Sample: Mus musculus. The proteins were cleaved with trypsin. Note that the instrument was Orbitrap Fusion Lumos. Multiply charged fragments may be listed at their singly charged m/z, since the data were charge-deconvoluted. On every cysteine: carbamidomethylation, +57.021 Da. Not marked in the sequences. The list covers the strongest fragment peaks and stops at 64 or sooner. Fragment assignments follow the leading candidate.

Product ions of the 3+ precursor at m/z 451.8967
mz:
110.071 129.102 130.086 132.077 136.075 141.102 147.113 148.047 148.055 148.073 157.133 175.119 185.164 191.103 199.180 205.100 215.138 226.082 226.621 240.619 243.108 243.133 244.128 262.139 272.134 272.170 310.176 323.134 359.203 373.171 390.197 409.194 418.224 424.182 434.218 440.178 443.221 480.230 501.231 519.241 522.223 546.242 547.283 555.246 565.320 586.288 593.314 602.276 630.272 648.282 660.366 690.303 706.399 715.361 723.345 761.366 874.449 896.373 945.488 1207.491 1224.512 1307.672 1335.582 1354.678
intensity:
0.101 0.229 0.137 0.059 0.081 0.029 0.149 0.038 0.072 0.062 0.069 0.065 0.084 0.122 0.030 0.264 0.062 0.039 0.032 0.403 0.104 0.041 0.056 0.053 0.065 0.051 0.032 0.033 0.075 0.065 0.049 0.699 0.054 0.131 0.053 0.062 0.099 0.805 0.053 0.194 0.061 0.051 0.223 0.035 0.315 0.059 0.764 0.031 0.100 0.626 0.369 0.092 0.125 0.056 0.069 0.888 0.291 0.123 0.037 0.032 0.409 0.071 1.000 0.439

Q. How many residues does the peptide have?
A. Number of residues: 11.

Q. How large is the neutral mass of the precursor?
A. 1352.668 Da, where the mass equals 3 times (m/z − 1.00728).

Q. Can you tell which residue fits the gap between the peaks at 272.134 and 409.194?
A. A gap of 137.060 fits histidine (H), residue mass 137.059.

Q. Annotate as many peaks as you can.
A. 147.113 -> y1+ +K, 262.139 -> y2+ +S[Formyl], 390.197 -> y3+ +Q, 519.241 -> y4+ +E, 648.282 -> y5+ +E, 761.366 -> y6+ +L, 874.449 -> y7+ +L, 945.488 -> y8+ +A, 272.134 -> b2+ +RD, 409.194 -> b3+ +H, 205.100 -> b3++, 480.230 -> b4+ +A, 240.619 -> b4++, 593.314 -> b5+ +L, 706.399 -> b6+ +L, 418.224 -> b7++ +E, 129.102 -> y1-H2O+, 130.086 -> y1-NH3+, 244.128 -> y2-H2O+, 373.171 -> y3-NH3+, 501.231 -> y4-H2O+, 630.272 -> y5-H2O+, 565.320 -> a5+, 215.138 -> internal-LE-CO, 243.133 -> internal-LE, 110.071 -> imm. H

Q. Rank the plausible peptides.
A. RDHALLEEQS[Formyl]K [0.90]